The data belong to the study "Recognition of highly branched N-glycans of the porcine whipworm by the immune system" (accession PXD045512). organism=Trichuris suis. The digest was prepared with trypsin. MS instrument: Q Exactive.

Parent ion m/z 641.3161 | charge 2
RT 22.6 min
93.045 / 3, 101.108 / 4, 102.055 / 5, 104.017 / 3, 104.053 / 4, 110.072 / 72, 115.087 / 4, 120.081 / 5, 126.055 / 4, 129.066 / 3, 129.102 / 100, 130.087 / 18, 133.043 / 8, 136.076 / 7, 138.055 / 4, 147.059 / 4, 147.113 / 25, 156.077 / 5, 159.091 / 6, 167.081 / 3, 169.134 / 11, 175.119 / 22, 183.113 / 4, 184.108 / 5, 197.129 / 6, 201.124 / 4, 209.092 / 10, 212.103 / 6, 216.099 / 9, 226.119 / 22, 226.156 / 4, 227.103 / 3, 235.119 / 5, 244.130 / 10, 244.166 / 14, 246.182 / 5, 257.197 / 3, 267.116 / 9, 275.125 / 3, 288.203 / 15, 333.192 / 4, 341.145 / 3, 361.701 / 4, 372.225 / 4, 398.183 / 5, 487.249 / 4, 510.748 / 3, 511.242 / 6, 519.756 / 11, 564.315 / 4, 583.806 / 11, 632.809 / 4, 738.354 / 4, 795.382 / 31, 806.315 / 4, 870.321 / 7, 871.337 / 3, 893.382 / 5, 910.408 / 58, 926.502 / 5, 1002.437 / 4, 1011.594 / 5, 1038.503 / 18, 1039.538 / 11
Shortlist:
  DKKDGC(pam)FELR, probable
Modified residues: propionamide on C6
Error: -0.5 ppm
Explained intensity: 37%
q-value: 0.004
Protein match: Uncharacterized protein (M514_10152, A0A085N0C9)
Taxon: Trichuris suis
Order not shown by the fragments: F7-E8
Peak assignments: 175.12 (y1); 288.20 (y2); 564.32 (y4); 738.35 (y5); 795.38 (y6); 910.41 (y7); 1038.50 (y8); 519.76 (y8^2); 583.81 (y9^2); 244.13 (b2); 372.23 (b3); 487.25 (b4); 893.38 (y7-17); 510.75 (y8-18^2); 511.24 (y8-17^2); 226.12 (b2-18); 227.10 (b2-17); 632.81 (prec-17^2); 101.11 (imm K); 102.06 (imm E); 120.08 (imm F)